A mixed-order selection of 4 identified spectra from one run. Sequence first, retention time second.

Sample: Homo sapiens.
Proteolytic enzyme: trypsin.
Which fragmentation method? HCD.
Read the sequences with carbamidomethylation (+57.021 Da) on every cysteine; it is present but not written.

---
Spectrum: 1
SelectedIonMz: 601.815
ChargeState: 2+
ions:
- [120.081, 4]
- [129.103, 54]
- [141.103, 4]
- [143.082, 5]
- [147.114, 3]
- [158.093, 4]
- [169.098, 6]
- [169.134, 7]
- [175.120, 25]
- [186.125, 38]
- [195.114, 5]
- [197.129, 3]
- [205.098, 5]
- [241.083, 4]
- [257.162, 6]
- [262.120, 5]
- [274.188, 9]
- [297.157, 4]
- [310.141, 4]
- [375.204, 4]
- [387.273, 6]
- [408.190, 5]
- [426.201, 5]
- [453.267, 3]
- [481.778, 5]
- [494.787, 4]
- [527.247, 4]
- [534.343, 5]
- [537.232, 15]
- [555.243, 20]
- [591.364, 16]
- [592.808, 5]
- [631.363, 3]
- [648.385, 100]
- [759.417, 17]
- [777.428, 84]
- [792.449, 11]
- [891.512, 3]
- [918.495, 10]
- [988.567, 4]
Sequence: [Gln->pyro-Glu]-QEGKEGGFIVR - 99%
Fragment annotation:
120.081 → imm(F)
158.093 → y1-NH3
175.120 → y1
186.125 → int GK
205.098 → int GF
241.083 → b2
257.162 → y2-NH3
262.120 → int GGF
274.188 → y2
375.204 → int GGFI
387.273 → y3
408.190 → b4-H2O
426.201 → b4
453.267 → y8 2+
481.778 → y9 2+
527.247 → a5
534.343 → y4
537.232 → b5-H2O
555.243 → b5
591.364 → y5
592.808 → parent-H2O 2+
631.363 → y6-NH3
648.385 → y6
759.417 → y7-H2O
777.428 → y7
Elution time: 33.3 minutes

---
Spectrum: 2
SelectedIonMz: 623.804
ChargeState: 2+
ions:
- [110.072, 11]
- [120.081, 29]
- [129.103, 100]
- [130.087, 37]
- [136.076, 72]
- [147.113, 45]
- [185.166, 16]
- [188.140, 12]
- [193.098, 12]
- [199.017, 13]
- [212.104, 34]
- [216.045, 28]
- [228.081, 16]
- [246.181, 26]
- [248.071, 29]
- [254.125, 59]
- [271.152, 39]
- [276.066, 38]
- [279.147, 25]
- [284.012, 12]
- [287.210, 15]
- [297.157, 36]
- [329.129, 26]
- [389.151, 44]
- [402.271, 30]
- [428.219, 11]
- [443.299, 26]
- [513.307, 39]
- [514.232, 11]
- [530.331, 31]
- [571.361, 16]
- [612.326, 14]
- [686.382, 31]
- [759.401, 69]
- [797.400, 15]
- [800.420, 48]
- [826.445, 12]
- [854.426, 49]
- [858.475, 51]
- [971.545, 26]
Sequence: N[Deamidated]CLVNDQGVVK - 90%
Fragment annotation:
129.103 → y1-H2O
130.087 → y1-NH3
147.113 → y1
246.181 → y2
248.071 → a2
276.066 → b2
389.151 → b3
402.271 → y4
513.307 → y5-NH3
530.331 → y5
759.401 → y7
858.475 → y8
971.545 → y9
Elution time: 32.7 minutes

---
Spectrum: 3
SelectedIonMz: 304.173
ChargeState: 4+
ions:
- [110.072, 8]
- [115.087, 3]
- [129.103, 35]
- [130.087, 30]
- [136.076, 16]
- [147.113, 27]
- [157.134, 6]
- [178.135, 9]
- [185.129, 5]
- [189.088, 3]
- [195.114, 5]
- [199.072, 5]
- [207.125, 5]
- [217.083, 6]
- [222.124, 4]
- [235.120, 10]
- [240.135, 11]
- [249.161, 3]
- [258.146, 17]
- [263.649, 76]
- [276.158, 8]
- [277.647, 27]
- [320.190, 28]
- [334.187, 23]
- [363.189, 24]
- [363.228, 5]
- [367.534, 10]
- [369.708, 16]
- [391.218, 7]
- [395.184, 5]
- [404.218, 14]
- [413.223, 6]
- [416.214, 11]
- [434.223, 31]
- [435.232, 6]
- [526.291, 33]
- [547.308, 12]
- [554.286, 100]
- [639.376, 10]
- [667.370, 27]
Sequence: LYRPHLASEK - 99%
Fragment annotation:
110.072 → imm(H)
129.103 → y1-H2O
130.087 → y1-NH3
136.076 → imm(Y)
147.113 → y1
249.161 → a2
258.146 → y2-H2O
276.158 → y2
334.187 → b5 2+
363.189 → y3
367.534 → y9 3+
391.218 → y7 2+
416.214 → y4-H2O
434.223 → y4
547.308 → y5
554.286 → int YRPH
639.376 → a5
667.370 → b5
Elution time: 27.3 minutes

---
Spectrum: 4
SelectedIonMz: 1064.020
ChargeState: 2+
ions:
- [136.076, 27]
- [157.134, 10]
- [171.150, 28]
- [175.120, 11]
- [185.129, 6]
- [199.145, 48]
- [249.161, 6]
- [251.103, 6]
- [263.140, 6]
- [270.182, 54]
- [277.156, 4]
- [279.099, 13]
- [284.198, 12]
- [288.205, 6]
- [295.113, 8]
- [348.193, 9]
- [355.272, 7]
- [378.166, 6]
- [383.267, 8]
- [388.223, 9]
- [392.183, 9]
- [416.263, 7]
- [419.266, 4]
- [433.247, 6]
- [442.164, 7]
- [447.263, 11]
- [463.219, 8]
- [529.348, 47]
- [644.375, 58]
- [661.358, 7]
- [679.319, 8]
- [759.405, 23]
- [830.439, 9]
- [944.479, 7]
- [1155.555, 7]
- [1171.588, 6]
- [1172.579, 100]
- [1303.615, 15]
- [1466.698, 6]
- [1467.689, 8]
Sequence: VVALYDYMPMNAN[Deamidated]DLQLR - 99%
Fragment annotation:
136.076 → imm(Y)
157.134 → int AL-CO
171.150 → a2
175.120 → y1
185.129 → int AL
199.145 → b2
249.161 → int LY-CO
251.103 → int YD-CO
270.182 → b3
277.156 → int LY
279.099 → int YD
284.198 → int VAL
288.205 → y2
295.113 → int YM
348.193 → int ALY
355.272 → a4
383.267 → b4
392.183 → int LYD
416.263 → y3
442.164 → int YDY
447.263 → int VALY
463.219 → int ALYD
529.348 → y4
644.375 → y5
661.358 → b6
759.405 → y6
830.439 → y7
944.479 → y8
1155.555 → y10-NH3
1172.579 → y10
1303.615 → y11
Elution time: 55.5 minutes